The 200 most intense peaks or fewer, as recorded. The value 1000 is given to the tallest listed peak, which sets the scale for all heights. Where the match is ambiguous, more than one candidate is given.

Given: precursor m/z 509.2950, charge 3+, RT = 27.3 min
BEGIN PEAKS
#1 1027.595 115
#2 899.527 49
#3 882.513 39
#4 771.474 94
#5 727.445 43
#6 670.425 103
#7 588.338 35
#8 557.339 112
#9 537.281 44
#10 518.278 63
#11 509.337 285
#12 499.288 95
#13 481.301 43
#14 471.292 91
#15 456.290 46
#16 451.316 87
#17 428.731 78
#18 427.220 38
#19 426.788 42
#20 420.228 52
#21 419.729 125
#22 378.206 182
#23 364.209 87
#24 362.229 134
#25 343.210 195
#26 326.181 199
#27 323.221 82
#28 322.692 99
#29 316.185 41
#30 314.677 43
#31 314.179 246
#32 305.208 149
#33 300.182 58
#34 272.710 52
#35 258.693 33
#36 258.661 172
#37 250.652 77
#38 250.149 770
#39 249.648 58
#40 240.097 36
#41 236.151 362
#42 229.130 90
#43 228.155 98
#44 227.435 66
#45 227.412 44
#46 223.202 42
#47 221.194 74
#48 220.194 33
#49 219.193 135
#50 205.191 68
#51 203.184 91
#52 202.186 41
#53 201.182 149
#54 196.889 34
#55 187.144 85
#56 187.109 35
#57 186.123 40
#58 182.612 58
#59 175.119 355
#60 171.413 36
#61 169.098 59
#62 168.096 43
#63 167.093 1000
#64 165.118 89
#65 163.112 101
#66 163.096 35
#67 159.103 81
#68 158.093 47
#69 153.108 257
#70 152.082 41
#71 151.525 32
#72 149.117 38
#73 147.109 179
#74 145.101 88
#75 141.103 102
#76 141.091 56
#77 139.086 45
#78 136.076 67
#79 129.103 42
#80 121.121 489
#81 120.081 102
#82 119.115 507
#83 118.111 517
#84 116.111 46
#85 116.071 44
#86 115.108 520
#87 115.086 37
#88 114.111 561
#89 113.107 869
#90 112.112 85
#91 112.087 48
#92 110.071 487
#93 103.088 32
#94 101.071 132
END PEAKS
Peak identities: 175.12 = y1 +R | 343.21 = y3 +PA | 456.29 = y4 +I | 557.34 = y5 +T | 670.43 = y6 +I | 771.47 = y7 +T | 899.53 = y8 +Q | 1027.60 = y9 +Q | 499.29 = b1 +[iTRAQ8plex]-H[Carbamidomethyl] | 250.15 = b1^2 | 314.18 = b2^2 +Q | 378.21 = b3^2 +Q | 428.73 = b4^2 +T | 158.09 = y1-17 | 229.13 = y2-17 | 326.18 = y3-17 | 882.51 = y8-17 | 419.73 = b4-18^2 | 471.29 = a1 | 316.19 = int TIT | 101.07 = immonium Q | 110.07 = immonium H | 112.09 = immonium R-17 | 113.11 = tag reporter | 114.11 = tag reporter | 115.11 = tag reporter | 116.11 = tag reporter | 118.11 = tag reporter | 119.12 = tag reporter | 121.12 = tag reporter | 250.65 = b1^2+i | 420.23 = b4-18^2+i
Candidate sequences:
* [iTRAQ8plex]-H[Carbamidomethyl]QQTITIPAR | 90%
Formula: C59[13C]7H112N21[15N]O19
Theoretical neutral mass: 1524.8679 Da
Precursor error: -3.1 ppm
Bond coverage: 8 of 9
Observed mass: 1524.863 Da
Order not fixed by the main ion series: P8-A9

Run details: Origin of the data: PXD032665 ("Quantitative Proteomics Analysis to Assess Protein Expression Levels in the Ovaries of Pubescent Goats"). The biological material was derived from Capra hircus. Experimental condition: strain: Anhui white goat; material: ovary; itraq mix: prepubertal and pubertal ovaries. Protease for the digest: trypsin. The peptides were measured on Q Exactive HF.